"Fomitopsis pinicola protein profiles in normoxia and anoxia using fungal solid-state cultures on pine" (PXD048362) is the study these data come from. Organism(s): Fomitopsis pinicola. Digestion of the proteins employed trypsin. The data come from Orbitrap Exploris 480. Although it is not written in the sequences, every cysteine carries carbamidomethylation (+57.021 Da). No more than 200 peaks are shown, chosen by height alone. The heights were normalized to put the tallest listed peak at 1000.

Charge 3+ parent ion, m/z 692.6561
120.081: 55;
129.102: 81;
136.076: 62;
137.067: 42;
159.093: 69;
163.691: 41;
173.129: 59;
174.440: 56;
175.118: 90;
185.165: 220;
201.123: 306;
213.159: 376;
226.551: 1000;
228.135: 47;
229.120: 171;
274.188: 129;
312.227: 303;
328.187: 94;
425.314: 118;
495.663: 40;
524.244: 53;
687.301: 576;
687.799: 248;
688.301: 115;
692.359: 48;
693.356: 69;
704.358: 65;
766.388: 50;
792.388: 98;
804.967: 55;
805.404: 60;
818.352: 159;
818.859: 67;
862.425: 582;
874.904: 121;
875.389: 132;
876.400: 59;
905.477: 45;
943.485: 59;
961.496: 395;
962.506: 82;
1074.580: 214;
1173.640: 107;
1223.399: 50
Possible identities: {"DLVIFDPNDAEEEERER": "90%"}
PTMs: none
Chemical formula: C87H134N24O35
Theoretical neutral mass: 2074.9443 Da
Precursor error: +1.0 ppm
Share of listed intensity explained: 30%
Bonds covered: 6 of 16
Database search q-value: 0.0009
Fragment annotation:
mz,ion
120.081,immonium F
175.118,y1
201.123,a2
229.120,b2
328.187,b3
524.244,y8++
687.301,y11++
687.799,y11++ M+1
688.301,y11++ M+2
818.352,y13++
818.859,y13++ M+1
874.904,y14++
Further peaks fit a co-eluting peptide: VIVIVGTVTDDVR/2 at m/z 693.40, with b2 213.159, y2 274.188, b3 312.227, b4 425.314, y6 704.358, y7 805.404, y9 961.496, y10 1074.580